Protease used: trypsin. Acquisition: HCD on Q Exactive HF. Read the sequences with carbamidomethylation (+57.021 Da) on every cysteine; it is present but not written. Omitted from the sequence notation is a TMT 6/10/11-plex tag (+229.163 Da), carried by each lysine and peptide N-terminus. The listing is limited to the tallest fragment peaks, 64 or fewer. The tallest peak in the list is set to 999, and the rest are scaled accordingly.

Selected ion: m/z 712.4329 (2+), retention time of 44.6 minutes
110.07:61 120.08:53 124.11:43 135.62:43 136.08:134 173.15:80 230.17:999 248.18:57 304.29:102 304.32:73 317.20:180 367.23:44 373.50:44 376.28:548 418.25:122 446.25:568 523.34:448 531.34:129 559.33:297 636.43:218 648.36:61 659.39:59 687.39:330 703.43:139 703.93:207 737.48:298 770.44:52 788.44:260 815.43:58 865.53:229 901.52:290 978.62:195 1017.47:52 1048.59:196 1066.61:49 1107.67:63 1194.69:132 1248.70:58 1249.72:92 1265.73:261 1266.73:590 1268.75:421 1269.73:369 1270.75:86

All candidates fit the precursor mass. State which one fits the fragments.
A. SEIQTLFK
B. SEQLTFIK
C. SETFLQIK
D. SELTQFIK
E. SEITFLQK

Select A (SEIQTLFK).

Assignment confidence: 0.99
Fragment annotation: 376.28 -> y1 +K, 523.34 -> y2 +F, 636.43 -> y3 +L, 737.48 -> y4 +T, 865.53 -> y5 +Q, 978.62 -> y6 +I, 1107.67 -> y7 +E, 317.20 -> b1 +S, 446.25 -> b2 +E, 559.33 -> b3 +I, 687.39 -> b4 +Q, 788.44 -> b5 +T, 901.52 -> b6 +L, 1048.59 -> b7 +F, 418.25 -> a2, 531.34 -> a3, 703.43 -> p-H2O++, 120.08 -> imm(F), 230.17 -> intact tag, 703.93 -> p-H2O++ isotope